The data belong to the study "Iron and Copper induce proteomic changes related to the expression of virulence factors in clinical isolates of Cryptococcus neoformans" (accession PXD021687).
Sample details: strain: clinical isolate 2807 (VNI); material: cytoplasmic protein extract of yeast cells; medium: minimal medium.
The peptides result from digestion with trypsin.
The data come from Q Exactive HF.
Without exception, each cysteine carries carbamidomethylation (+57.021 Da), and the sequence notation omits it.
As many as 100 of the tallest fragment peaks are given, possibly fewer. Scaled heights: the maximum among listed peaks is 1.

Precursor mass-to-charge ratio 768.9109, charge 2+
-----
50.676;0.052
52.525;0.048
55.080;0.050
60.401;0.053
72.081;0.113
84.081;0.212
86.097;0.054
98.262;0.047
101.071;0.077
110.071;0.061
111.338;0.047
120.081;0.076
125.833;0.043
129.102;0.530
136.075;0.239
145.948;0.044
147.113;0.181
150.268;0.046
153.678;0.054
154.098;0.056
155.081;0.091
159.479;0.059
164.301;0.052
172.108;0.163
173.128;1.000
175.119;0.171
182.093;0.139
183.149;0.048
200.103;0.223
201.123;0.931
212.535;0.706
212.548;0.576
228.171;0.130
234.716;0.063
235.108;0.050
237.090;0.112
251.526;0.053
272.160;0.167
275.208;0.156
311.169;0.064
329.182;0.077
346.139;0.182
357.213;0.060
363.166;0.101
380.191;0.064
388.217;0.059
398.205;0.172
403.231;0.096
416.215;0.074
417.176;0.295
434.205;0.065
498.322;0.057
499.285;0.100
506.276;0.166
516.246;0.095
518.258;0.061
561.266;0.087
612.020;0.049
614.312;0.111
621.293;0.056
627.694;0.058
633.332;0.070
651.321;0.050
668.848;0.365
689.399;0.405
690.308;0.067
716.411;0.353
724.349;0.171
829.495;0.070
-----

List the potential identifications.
{"TVAGSYELPLACKK": 0.99}

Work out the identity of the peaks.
{"72.081": "imm. V", "84.081": "imm. K-NH3", "86.097": "imm. L/I", "129.102": "y1-H2O", "136.075": "imm. Y", "147.113": "y1", "173.128": "a2", "201.123": "b2", "272.160": "b3", "275.208": "y2", "311.169": "b4-H2O", "329.182": "b4", "388.217": "a5", "398.205": "b5-H2O", "416.215": "b5", "506.276": "y4", "561.266": "b6-H2O", "633.332": "y11 2+", "668.848": "y12 2+", "690.308": "b7-H2O", "716.411": "y6", "829.495": "y7"}

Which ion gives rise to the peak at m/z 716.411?
Peak m/z 716.411 -> y6: the last 6 residues (PLACKK), charge 1+.

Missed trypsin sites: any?
Yes, 1: after K13.

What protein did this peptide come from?
6,7-dimethyl-8-ribityllumazine synthase (CNAG_05712, J9VTV6), residues 60 to 73.

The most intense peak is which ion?
The ion at m/z 173.128 is a2, corresponding to the first 2 residues (TV), charge 1+, minus CO.